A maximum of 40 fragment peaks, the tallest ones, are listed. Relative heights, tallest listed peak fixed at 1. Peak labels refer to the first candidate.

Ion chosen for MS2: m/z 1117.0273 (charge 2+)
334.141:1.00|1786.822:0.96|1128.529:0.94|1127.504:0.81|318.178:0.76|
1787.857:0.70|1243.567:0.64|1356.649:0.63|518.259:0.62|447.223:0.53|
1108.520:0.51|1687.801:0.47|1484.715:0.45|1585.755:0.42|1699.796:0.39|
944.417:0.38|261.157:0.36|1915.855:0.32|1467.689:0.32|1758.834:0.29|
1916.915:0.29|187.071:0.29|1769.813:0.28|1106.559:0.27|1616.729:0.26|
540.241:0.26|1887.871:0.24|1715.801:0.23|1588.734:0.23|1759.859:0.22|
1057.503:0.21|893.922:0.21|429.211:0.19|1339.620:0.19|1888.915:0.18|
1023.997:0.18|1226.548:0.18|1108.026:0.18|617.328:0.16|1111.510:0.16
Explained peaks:
| m/z | ion |
|---|---|
| 261.16 | y2 |
| 318.18 | y3 |
| 518.26 | y5 |
| 617.33 | y6 |
| 1106.56 | y11 |
| 1243.57 | y12 |
| 1356.65 | y13 |
| 1484.72 | y14 |
| 1585.76 | y15 |
| 1699.80 | y16 |
| 893.92 | y17 2+ |
| 1024.00 | y19 2+ |
| 187.07 | b2 |
| 334.14 | b3 |
| 447.22 | b4 |
| 1127.50 | b10 |
| 1616.73 | b15 |
| 1715.80 | b16 |
| 1786.82 | b17 |
| 1226.55 | y12-NH3 |
| 1339.62 | y13-NH3 |
| 429.21 | b4-H2O |
| 1467.69 | b14-H2O |
| 1769.81 | b17-NH3 |
| 1588.73 | a15 |
| 1687.80 | a16 |
| 1758.83 | a17 |
| 1108.03 | parent-H2O 2+ |
| 1108.52 | parent-NH3 2+ |
Ranking:
#1 GEFLSNTQLDALSSMVAEGNK + a sodium ion in place of a proton (+21.982 Da) (site open) - high, 90%
Observed mass: 2232.040 Da

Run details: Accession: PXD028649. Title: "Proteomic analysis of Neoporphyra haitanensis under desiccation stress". The sample was sourced from Pyropia haitanensis. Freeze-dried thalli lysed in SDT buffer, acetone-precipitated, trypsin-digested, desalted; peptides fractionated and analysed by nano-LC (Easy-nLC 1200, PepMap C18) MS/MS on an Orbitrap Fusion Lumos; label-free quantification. The sample: material: thalli; treatment: desiccation to 5% relative water content. Digested with trypsin. MS/MS on Orbitrap Fusion Lumos, fragmentation by HCD.